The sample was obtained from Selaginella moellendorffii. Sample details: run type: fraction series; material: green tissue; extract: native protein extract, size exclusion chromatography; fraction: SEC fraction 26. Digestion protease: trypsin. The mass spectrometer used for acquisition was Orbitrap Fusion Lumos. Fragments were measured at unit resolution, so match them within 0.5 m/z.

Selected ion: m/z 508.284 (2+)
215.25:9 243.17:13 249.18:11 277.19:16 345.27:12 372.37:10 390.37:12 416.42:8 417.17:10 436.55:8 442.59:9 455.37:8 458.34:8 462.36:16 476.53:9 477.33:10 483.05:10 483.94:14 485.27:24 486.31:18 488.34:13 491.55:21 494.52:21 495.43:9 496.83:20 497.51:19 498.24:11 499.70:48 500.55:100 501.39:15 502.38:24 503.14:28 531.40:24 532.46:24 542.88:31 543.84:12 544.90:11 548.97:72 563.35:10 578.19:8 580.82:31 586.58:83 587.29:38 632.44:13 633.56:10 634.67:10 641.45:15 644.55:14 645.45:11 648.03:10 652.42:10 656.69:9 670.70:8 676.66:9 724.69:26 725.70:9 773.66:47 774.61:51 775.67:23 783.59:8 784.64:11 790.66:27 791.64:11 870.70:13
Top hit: LEELWLGR [90%]
Monoisotopic mass: 1014.5498 Da | Bonds covered: 4 of 7 | Precursor neutral mass: 1014.553 Da
Labelled peaks: 345.27 [y3+]; 531.40 [y4+]; 644.55 [y5+]; 773.66 [y6+]; 243.17 [b2+]; 372.37 [b3+]; 485.27 [b4+]; 215.25 [a2+]; 499.70 [precursor-H2O++]